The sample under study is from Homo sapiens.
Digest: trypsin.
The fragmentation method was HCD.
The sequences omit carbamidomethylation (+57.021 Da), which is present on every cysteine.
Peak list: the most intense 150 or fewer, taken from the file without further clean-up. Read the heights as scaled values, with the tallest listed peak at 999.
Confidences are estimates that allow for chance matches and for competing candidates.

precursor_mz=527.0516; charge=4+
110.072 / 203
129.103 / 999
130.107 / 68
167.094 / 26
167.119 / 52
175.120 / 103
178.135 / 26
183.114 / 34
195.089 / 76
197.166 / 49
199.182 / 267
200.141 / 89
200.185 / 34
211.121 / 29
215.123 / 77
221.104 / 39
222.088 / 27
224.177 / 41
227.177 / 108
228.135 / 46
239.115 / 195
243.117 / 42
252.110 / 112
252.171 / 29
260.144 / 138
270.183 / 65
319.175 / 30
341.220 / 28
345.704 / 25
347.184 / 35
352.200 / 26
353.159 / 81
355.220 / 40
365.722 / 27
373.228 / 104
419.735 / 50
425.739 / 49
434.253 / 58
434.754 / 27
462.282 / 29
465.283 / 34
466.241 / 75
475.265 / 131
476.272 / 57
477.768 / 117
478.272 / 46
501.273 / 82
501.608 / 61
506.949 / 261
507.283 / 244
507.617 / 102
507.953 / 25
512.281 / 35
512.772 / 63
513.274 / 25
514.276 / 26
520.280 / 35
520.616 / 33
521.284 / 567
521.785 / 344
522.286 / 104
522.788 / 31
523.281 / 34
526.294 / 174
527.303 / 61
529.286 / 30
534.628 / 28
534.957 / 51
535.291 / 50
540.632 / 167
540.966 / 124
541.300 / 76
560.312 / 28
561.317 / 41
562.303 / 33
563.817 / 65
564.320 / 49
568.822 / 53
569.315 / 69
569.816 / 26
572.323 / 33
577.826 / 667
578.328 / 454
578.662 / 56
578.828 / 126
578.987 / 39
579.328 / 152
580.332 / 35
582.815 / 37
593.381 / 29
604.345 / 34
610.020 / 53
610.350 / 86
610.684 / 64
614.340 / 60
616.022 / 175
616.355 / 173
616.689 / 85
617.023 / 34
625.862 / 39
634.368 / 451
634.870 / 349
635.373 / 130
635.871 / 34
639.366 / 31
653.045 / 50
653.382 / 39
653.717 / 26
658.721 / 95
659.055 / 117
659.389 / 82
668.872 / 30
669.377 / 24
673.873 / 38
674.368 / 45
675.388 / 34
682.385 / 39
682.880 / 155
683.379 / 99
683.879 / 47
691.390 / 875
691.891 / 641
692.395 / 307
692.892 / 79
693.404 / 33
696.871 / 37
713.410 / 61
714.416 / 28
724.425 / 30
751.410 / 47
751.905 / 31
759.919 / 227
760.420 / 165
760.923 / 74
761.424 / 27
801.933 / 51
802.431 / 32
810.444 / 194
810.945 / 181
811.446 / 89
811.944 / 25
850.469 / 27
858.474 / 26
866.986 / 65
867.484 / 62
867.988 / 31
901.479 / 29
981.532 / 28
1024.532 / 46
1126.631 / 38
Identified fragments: 110.072: imm(H); 175.120: y1; 199.182: int LL-CO; 200.141: int NL-CO; 200.185: int LL-CO+i; 211.121: int TH-CO; 221.104: int TH-H2O; 227.177: int LL; 228.135: int NL; 239.115: int TH; 243.117: b2-NH3; 252.110: int HN; 260.144: b2; 319.175: y3; 341.220: int NLL; 352.200: int LTH; 353.159: int THN; 355.220: b3-H2O; 365.722: y7(2+); 373.228: b3; 419.735: b7(2+); 425.739: y8-NH3(2+); 434.253: y8(2+); 434.754: y8(2+)+i; 465.283: int LLTH; 466.241: int LTHN; 475.265: y5; 476.272: y5+i; 477.768: y9(2+); 478.272: y9(2+)+i; 506.949: y14(3+); 507.283: y14(3+)+i; 507.617: y14(3+)+2i; 507.953: y14(3+)+3i; 512.281: y10-H2O(2+); 512.772: y10-NH3(2+); 513.274: y10-NH3(2+)+i; 521.284: y10(2+); 521.785: y10(2+)+i; 522.286: y10(2+)+2i; 522.788: y10(2+)+3i; 540.632: y15(3+); 540.966: y15(3+)+i; 541.300: y15(3+)+2i; 568.822: y11-H2O(2+); 569.315: y11-NH3(2+); 569.816: y11-NH3(2+)+i; 577.826: y11(2+); 578.328: y11(2+)+i; 578.828: y11(2+)+2i; 579.328: y11(2+)+3i; 614.340: y6-NH3; 616.022: y17(3+); 616.355: y17(3+)+i; 616.689: y17(3+)+2i; 617.023: y17(3+)+3i; 634.368: y12(2+); 634.870: y12(2+)+i; 635.373: y12(2+)+2i; 635.871: y12(2+)+3i; 658.721: y18(3+); 659.055: y18(3+)+i; 659.389: y18(3+)+2i; 682.385: y13-H2O(2+); 682.880: y13-NH3(2+); 683.379: y13-NH3(2+)+i; 683.879: y13-NH3(2+)+2i; 691.390: y13(2+); 691.891: y13(2+)+i; 692.395: y13(2+)+2i; 692.892: y13(2+)+3i; 713.410: y7-NH3; 714.416: y7-NH3+i; 724.425: b6; 751.410: y14-NH3(2+); 751.905: y14-NH3(2+)+i; 759.919: y14(2+); 760.420: y14(2+)+i; 760.923: y14(2+)+2i; 761.424: y14(2+)+3i; 801.933: y15-NH3(2+); 802.431: y15-NH3(2+)+i; 810.444: y15(2+); 810.945: y15(2+)+i; 811.446: y15(2+)+2i; 811.944: y15(2+)+3i; 850.469: y8-NH3; 858.474: y16-NH3(2+); 866.986: y16(2+); 867.484: y16(2+)+i; 867.988: y16(2+)+2i; 1024.532: y10-NH3
Likeliest peptide: MKLLTHNLLSSHVRGVGSR (99%)
Calculated mass: 2104.1688 Da
Mass error: +4.0 ppm
Share of listed intensity explained: 77%
Bond coverage: 15 of 18
Protein: Multifunctional methyltransferase subunit TRM112-like protein (TRMT112, Q9UI30)
Residues: 1-19
Neutral mass: 2104.177 Da
Stretches of unproven order: V13-R14, G15-V16, G17-S18